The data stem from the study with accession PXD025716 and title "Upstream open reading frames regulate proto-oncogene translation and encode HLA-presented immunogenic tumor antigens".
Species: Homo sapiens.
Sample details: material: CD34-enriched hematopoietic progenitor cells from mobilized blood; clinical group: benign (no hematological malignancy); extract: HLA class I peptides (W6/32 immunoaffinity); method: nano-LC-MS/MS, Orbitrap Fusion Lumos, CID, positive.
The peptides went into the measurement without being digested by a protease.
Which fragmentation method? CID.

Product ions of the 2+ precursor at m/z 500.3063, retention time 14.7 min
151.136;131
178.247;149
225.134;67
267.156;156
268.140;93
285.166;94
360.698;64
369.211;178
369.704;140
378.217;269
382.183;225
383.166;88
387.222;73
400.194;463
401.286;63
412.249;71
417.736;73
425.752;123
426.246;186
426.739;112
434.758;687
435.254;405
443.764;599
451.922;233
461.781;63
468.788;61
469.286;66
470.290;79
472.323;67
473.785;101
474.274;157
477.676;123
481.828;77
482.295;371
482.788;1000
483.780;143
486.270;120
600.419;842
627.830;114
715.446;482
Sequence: QRDKARLL
Est. probability: 99%
Other possibilities: n/a
Precursor error: -0.5 ppm
Explained intensity: 48%
Backbone bonds with an ion: 6 of 7
Species: Homo sapiens
Residues the ladder does not order: Q1-R2
Fragment ions: b2-H2O+ (267.156); b2-NH3+ (268.140); b2+ (285.166); b6-H2O++ (369.211); b6-NH3++ (369.704); b6++ (378.217); b3-H2O+ (382.183); b3-NH3+ (383.166); b3+ (400.194); y3+ (401.286); b7-H2O++ (425.752); b7-NH3++ (426.246); b7++ (434.758); y4+ (472.323); y5+ (600.419); y6+ (715.446)